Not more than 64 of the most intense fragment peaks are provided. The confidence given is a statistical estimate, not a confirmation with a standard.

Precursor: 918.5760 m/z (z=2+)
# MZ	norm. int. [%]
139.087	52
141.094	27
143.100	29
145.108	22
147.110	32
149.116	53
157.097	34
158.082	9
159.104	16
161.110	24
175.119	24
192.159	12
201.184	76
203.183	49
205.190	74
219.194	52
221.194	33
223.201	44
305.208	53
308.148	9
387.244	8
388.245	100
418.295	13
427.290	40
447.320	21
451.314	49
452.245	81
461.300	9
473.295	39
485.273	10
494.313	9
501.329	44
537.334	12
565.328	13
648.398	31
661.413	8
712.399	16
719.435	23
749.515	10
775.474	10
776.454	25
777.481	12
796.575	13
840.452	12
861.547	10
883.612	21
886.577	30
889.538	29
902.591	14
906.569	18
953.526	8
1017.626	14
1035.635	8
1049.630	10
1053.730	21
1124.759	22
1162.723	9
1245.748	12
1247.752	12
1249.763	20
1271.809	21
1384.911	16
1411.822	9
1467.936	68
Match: (itraq8)-M(ox)IFAGIK(itraq8)K(itraq8)
How sure: 50%
Next best: (itraq8)-M(ox)IFAGLK(itraq8)K(itraq8) (50%)
The I/L forms fit the peaks equally well.
Interpreted peaks for the leading candidate:
m/z 305.208: whole tag
m/z 451.314: y1
m/z 452.245: b1
m/z 501.329: b2-CH4SO
m/z 537.334: a2
m/z 565.328: b2
m/z 648.398: b3-CH4SO
m/z 712.399: b3
m/z 719.435: b4-CH4SO
m/z 776.454: b5-CH4SO
m/z 840.452: b5
m/z 883.612: y2
m/z 886.577: precursor-CH4SO++
m/z 889.538: b6-CH4SO
m/z 953.526: b6
m/z 1053.730: y4
m/z 1124.759: y5
m/z 1271.809: y6
m/z 1384.911: y7

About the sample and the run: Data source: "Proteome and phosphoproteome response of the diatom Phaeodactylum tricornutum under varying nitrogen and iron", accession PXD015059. organism=Phaeodactylum tricornutum. Conditions of this sample: material: cells. enzyme=trypsin. Spectra from LTQ Orbitrap Velos.